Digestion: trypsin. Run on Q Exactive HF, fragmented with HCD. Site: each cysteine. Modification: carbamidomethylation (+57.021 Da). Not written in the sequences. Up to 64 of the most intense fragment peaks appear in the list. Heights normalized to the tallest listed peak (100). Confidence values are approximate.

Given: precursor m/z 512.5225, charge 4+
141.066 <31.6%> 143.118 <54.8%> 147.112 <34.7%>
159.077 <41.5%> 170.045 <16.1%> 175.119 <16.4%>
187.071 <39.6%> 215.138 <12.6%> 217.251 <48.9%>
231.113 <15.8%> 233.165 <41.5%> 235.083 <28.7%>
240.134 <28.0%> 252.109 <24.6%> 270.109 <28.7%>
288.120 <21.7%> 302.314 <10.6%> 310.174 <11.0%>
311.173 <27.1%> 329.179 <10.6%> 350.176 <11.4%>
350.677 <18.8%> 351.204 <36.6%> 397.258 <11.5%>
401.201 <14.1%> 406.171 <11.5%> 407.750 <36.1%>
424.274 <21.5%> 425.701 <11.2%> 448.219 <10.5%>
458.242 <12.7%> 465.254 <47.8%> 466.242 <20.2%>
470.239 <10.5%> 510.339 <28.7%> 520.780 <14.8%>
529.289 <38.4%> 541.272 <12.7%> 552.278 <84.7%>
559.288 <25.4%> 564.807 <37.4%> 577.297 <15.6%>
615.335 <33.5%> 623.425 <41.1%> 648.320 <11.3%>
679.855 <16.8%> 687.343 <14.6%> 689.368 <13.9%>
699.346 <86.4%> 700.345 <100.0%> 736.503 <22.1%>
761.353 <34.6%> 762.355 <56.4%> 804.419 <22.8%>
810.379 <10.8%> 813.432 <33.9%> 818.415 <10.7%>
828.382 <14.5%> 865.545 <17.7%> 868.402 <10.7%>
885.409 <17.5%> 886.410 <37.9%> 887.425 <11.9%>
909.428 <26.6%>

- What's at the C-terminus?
  Arginine [R].

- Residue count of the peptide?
  18 residues in total.

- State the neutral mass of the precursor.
  2046.061 Da; that is (m/z − 1.00728) times 4.

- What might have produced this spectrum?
  GINHPGLETAQDLEQIRR
Confidence: 0.99
Other candidates: n/a

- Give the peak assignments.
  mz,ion
143.118,a2
175.119,y1
351.204,y5++
401.201,b8-NH3++
407.750,y6++
465.254,y7++
520.780,y8-NH3++
529.289,y8++
564.807,y9++
615.335,y10++
679.855,y11++
689.368,b7
804.419,y14-H2O++
813.432,y14++
818.415,b8
Another precursor seems to contribute: EKFTAAGEFSNGFK, 3+, precursor 511.58. Ions: y1 147.112, y5 552.278, b5 577.297, y6 699.346, y7 828.382, y8 885.409